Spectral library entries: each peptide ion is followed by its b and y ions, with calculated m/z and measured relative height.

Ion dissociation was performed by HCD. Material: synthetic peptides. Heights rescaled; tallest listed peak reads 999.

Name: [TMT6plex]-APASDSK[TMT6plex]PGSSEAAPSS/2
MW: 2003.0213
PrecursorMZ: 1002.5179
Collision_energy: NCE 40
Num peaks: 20
193.082 80 y2
290.135 410 y3
301.207 999 b1
361.172 60 y4
398.260 60 b2
469.297 80 b3
556.329 50 b4
606.853 20 b8^2+
635.364 40 b9^2+
671.356 360 b5
678.880 70 b10^2+
722.396 100 b11^2+
758.388 70 b6
786.917 519 b12^2+
822.436 340 b13^2+
857.954 140 b14^2+
889.390 40 y10
1115.646 70 b7
1246.648 20 y11
1333.680 20 y12

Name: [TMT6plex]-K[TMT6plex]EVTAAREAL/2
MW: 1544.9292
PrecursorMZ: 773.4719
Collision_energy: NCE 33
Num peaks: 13
494.316 120 b5^2+
529.834 190 b6^2+
559.320 150 y5
607.885 999 b7^2+
630.357 130 y6
672.406 719 b8^2+
707.925 729 b9^2+
716.471 509 b2
731.405 190 y7
830.473 430 y8
959.516 410 y9
987.624 100 b5
1058.661 80 b6

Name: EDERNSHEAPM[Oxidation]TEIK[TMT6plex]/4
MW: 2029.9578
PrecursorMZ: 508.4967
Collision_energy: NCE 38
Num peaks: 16
245.184 20 y2^2+
356.816 40 b9^3+
376.276 999 y1
434.681 130 b7^2+
489.360 839 y2
499.202 430 b8^2+
534.721 929 b9^2+
583.247 110 b10^2+
618.402 90 y3
644.263 20 b5
656.765 110 b11^2+
719.450 60 y4
731.295 40 b6
868.354 60 b7
997.397 100 b8
1068.434 120 b9

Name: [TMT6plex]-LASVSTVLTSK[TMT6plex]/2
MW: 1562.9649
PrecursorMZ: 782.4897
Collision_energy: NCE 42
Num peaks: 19
343.254 999 b1
376.276 440 y1
414.291 669 b2
463.308 420 y2
501.323 819 b3
564.355 400 y3
600.392 280 b4
677.440 290 y4
687.424 280 b5
776.508 100 y5
788.472 280 b6
877.556 70 y6
887.540 170 b7
964.588 140 y7
1000.624 90 b8
1063.656 40 y8
1101.672 30 b9
1150.688 50 y9
1221.725 60 y10

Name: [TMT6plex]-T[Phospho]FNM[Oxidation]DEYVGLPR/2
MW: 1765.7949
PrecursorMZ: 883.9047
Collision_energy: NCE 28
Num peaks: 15
175.119 100 y1
272.172 549 y2
411.184 729 b1
442.277 310 y4
541.346 130 y5
558.253 100 b2
672.296 140 b3
704.409 400 y6
833.452 999 y7
934.358 220 b5
948.479 280 y8
1063.401 170 b6
1095.514 110 y9
1209.557 140 y10
1356.625 270 y11

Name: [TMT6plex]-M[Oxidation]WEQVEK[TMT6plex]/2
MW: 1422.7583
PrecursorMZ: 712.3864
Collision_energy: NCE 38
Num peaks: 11
376.276 999 y1
377.206 440 b1
505.318 749 y2
563.285 90 b2
604.387 509 y3
692.328 130 b3
732.445 519 y4
820.386 100 b4
861.488 370 y5
919.455 50 b5
1047.567 420 y6

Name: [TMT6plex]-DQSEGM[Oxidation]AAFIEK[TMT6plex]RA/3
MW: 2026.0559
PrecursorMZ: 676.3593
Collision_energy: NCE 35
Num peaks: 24
246.156 82 y2
302.211 999 y3^2+
345.197 524 b1
366.732 33 y4^2+
423.274 65 y5^2+
473.256 197 b2
496.808 131 y6^2+
532.327 164 y7^2+
560.288 164 b3
567.845 377 y8^2+
603.414 115 y3
669.874 98 y10^2+
689.330 279 b4
732.457 65 y4
746.352 377 b5
777.911 33 y12^2+
841.940 98 y13^2+
845.541 82 y5
893.387 82 b6
964.424 49 b7
992.609 131 y6
1035.461 65 b8
1063.646 65 y7
1134.683 49 y8

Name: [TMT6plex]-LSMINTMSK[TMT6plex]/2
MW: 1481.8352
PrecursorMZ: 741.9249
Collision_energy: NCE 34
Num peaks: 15
343.254 999 b1
376.276 428 y1
430.286 571 b2
463.308 571 y2
561.327 714 b3
594.348 428 y3
674.411 571 b4
695.396 428 y4
788.454 428 b5
809.439 714 y5
889.501 285 b6
922.523 428 y6
1020.542 143 b7
1053.563 285 y7
1140.595 714 y8

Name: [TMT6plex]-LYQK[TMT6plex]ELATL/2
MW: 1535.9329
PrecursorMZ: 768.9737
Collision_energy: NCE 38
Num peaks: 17
132.102 20 y1
233.150 80 y2
343.254 470 b1
496.321 160 b4^2+
506.318 190 b2
560.842 999 b5^2+
617.384 809 b6^2+
634.376 130 b3
652.903 739 b7^2+
703.426 250 b8^2+
903.571 70 y6
991.634 10 b4
1031.630 50 y7
1120.677 30 b5
1194.693 140 y8
1233.761 20 b6
1304.798 10 b7

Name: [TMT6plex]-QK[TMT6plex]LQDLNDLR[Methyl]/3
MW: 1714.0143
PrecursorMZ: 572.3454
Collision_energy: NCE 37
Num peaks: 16
189.135 180 y1
302.219 999 y2
358.247 70 b2^2+
414.789 70 b3^2+
478.818 80 b4^2+
531.289 20 y4
536.332 380 b5^2+
592.874 60 b6^2+
644.373 90 y5
649.895 70 b7^2+
679.404 40 y9^2+
707.409 699 b8^2+
759.400 30 y6
763.951 20 b9^2+
887.458 20 y7
1000.542 20 y8

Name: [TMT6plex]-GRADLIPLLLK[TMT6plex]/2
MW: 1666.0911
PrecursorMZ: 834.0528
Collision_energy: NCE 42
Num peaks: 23
287.192 80 b1
371.724 50 b5^2+
376.276 789 y1
428.266 90 b6^2+
443.293 210 b2
476.793 170 b7^2+
489.360 360 y2
514.330 100 b3
533.335 130 b8^2+
589.877 40 b9^2+
602.444 180 y3
629.357 999 b4
742.441 240 b5
812.581 410 y5
855.525 150 b6
925.665 30 y6
952.578 20 b7
1038.749 60 y7
1065.662 60 b8
1153.776 10 y8
1178.746 50 b9
1224.813 10 y9
1291.830 40 b10